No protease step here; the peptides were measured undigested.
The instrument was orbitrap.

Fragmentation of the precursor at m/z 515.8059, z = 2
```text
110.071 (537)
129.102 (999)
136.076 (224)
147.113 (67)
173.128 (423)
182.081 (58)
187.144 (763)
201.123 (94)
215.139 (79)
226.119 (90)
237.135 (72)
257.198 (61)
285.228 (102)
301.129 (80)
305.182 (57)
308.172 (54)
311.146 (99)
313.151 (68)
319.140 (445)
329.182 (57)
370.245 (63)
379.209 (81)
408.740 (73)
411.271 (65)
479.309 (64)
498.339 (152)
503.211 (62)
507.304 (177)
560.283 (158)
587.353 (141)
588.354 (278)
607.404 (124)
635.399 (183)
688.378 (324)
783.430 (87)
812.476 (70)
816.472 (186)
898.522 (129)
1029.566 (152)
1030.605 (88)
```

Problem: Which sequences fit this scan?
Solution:
- TLKKAAVHY (99%)

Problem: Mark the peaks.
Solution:
* 187.144 = a2
* 110.071 = Imm-H
* 319.140 = y2
* 688.378 = y6
* 136.076 = Imm-Y
* 816.472 = y7
* 560.283 = y5
* 1030.605 = precursor
* 379.209 = int(AAVH)
* 301.129 = y2-H2O
* 215.139 = b2
* 408.740 = y7^2
* 237.135 = int(VH)
* 370.245 = int(KAAV)
* 257.198 = int(KK)
* 182.081 = y1
* 308.172 = int(AVH)

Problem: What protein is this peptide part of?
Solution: THO complex subunit 4 (ALYREF, Q86V81), residues 131 to 139.

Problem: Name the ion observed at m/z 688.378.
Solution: For m/z 688.378, the assignment is y6: the last 6 residues (KAAVHY), charge 1+.

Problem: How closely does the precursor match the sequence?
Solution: Theoretical m/z 515.8058; mass error +0.1 ppm.